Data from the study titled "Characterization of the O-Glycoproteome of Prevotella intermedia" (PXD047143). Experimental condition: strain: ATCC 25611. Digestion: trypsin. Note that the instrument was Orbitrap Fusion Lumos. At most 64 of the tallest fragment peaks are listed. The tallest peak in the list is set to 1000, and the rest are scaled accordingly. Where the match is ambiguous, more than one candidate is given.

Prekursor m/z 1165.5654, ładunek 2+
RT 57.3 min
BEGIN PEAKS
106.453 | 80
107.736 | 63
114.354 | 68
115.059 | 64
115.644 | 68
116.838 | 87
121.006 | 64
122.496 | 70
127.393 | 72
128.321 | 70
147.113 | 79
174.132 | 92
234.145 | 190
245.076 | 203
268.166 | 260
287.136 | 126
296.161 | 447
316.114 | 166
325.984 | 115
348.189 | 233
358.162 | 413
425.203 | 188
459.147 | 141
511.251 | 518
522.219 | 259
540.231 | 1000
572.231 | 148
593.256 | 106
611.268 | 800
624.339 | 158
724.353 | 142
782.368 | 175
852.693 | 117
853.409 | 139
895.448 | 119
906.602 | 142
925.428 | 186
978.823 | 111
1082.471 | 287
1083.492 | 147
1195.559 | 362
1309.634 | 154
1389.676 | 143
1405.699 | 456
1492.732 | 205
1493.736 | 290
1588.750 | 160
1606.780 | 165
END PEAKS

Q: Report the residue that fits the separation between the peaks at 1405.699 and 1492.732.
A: The difference is 87.033, which corresponds to serine (S), residue mass 87.032.

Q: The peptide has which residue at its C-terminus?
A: Residue: lysine (K).

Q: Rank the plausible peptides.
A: [-17.0265]-QAIEDALNSPLLNDNDIYNSK
Probability correct: 99%

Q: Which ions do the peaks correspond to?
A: y1 at 147.113; y2 at 234.145; internal-ED at 245.076; a3 at 268.166; b3 at 296.161; internal-EDA at 316.114; y3 at 348.189; internal-IED at 358.162; b4 at 425.203; internal-NDND at 459.147; y4 at 511.251; b5-H2O at 522.219; b5 at 540.231; b6-H2O at 593.256; b6 at 611.268; y5 at 624.339; b7 at 724.353; y7 at 853.409; b9 at 925.428; y9 at 1082.471; y10 at 1195.559; y12 at 1405.699; y13 at 1492.732; y13 13C at 1493.736; y14-H2O at 1588.750; y14 at 1606.780

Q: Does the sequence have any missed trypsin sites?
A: No site was missed.

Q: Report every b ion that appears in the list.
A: b3, b4, b5, b6, b7 and b9.